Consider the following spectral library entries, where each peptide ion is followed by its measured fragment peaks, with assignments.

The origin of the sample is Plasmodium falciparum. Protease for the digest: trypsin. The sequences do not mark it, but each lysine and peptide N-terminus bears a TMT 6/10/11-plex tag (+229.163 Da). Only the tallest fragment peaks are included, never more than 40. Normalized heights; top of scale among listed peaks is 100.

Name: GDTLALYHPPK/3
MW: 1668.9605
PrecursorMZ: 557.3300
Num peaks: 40
110.071 100 H immonium
136.076 31 Y immonium
175.119 3
175.156 3
230.170 37 tag ion
235.118 4 internal-HP
237.168 9 y2++
247.196 9
248.180 6
273.134 3 internal-YH-CO
285.694 22 y3++
298.201 2
301.129 3 internal-YH
301.243 6
329.238 17
343.222 3
343.254 4
345.218 4
354.223 2 y4++
367.270 3
376.275 47 y1+
402.219 5 b2+
420.219 3
473.328 48 y2+
503.265 6 b3+
545.312 3
552.371 3 y3-H2O+
570.380 37 y3+
588.354 4 a4+
616.349 14 b4+
658.395 3
659.391 4 a5+
662.325 6
687.386 46 b5+
756.430 3
756.929 5
772.475 7 a6+
800.470 46 b6+
935.538 6 a7+
963.533 18 b7+
Assignment confidence: secure, 99%

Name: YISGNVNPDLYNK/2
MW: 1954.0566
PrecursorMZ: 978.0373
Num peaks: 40
103.039 2
110.072 6
136.076 7 Y immonium
173.149 4
175.119 5
175.156 9
188.160 6
230.170 100 tag ion
247.197 7
248.180 28
273.212 2
313.244 4
365.238 13 a1+
376.275 27 y1+
393.233 39 b1+
478.323 4 a2+
490.318 14 y2+
506.317 13 b2+
558.309 2
593.351 5 b3+
650.372 4 b4+
653.382 10 y3+
736.419 7 a5+
764.413 18 b5+
766.465 18 y4+
835.487 4 a6+
863.481 10 b6+
969.526 7 prec-NH3++
1076.564 2
1092.589 6 y7+
1093.592 8
1189.607 7 b9+
1190.605 12
1192.655 4
1433.712 4
1449.755 2 y11+
1450.753 5
1466.757 2
1563.832 4
1798.943 8
Assignment confidence: secure, 99%

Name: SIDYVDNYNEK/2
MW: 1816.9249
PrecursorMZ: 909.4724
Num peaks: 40
110.071 8
136.075 9 Y immonium
175.119 4
175.156 13
188.159 13
230.170 100 tag ion
248.180 8
289.206 7 a1+
317.202 32 b1+
376.275 31 y1+
402.290 9 a2+
430.286 12 b2+
473.328 4
505.317 12 y2+
545.312 63 b3+
619.359 11 y3+
708.376 16 b4+
779.447 4 a5+
782.422 7 y4+
807.443 9 b5+
896.465 20 y5+
900.966 8
901.455 18
922.470 20 b6+
1011.491 7 y6+
1012.493 9 y6+ isotope
1036.510 5 b7+
1110.563 6 y7+
1172.580 4
1200.576 5
1273.626 9 y8+
1274.626 14
1389.658 6
1443.651 5
1502.727 4
1589.759 5
1643.779 4
1644.785 7
1660.796 4
1661.805 23
Assignment confidence: secure, 99%

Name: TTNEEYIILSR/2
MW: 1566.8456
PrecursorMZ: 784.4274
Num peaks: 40
103.039 8
110.071 15
120.081 5
136.062 8
136.076 21 Y immonium
173.149 5
175.119 26 y1+
175.156 8
176.159 10
188.159 7
230.170 100 tag ion
247.196 8
248.180 11
262.150 5 y2+
303.222 7 a1+
315.257 10
331.216 13 b1+
343.254 23
376.275 16
456.337 36
527.411 6
555.406 43
675.351 6 b4+
687.310 6
688.312 52
720.411 45
762.414 6
764.463 7 y6+
775.427 10 prec-H2O++
804.393 19 b5+
893.509 8 y7+
967.455 23 b6+
1080.541 18 b7+
1098.579 9
1193.623 7 b8+
1237.637 12 y10+
1338.682 7
1393.711 7
1410.727 27
1411.726 35
Assignment confidence: secure, 99%